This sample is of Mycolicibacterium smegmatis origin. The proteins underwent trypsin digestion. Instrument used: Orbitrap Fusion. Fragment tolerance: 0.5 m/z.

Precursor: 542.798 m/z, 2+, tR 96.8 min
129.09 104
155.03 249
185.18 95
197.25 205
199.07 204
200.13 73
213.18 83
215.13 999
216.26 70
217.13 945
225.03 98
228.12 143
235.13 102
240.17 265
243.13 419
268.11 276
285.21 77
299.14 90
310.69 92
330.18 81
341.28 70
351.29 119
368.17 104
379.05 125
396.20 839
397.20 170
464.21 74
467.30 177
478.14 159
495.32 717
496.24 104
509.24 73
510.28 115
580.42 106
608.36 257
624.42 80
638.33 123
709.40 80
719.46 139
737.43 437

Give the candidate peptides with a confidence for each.
ELPGIQVLES
Confidence in the match: 99%

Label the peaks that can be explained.
215.13	a2
217.13	y2-H2O
225.03	b2-H2O
235.13	y2
243.13	b2
330.18	y3-H2O
397.20	b4
510.28	b5
638.33	b6
709.40	a7
719.46	b7-H2O
737.43	b7